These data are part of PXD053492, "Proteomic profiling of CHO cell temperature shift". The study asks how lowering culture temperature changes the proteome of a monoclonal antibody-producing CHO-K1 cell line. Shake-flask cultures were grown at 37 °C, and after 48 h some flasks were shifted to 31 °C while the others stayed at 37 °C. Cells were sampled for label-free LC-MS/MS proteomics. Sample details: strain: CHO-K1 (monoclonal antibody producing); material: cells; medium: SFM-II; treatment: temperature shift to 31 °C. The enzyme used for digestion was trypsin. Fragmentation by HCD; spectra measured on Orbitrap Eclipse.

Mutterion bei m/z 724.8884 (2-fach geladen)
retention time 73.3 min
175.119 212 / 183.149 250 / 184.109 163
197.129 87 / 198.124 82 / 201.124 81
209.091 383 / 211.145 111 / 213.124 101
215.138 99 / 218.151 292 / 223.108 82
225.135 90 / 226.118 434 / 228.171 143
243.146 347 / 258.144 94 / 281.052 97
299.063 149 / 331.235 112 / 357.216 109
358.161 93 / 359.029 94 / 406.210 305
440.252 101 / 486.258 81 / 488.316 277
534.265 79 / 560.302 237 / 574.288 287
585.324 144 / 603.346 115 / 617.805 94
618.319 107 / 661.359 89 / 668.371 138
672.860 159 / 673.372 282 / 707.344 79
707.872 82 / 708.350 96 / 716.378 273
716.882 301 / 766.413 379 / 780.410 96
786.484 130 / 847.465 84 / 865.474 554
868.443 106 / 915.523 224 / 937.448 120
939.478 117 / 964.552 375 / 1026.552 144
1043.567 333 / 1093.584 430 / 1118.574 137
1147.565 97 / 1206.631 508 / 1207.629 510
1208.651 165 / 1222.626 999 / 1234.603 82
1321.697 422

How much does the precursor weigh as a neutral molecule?
Applying (m/z − 1.00728) × 2 yields 1447.762 Da.

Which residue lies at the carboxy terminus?
K = lysine.

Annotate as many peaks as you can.
201.124 [y2-NH3], 218.151 [y2], 225.135 [b2-H2O], 226.118 [b2-NH3], 243.146 [b2], 331.235 [y3], 406.210 [b3], 534.265 [b4], 560.302 [y5], 716.378 [precursor-NH3++], 716.882 [precursor-NH3++ iso1], 786.484 [y7], 915.523 [y8], 1026.552 [y9-NH3], 1043.567 [y9], 1206.631 [y10], 1207.629 [y10 iso1]

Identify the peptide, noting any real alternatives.
NKYQELINDIAK
ID confidence: almost certain
Probable co-eluting peptide: KVEEVVYDLSIR [z=2] - 175.119 [y1], 228.171 [b2], 357.216 [b3], 486.258 [b4], 488.316 [y4], 585.324 [b5], 603.346 [y5], 766.413 [y6], 865.474 [y7], 964.552 [y8], 1093.584 [y9], 1222.626 [y10], 1321.697 [y11]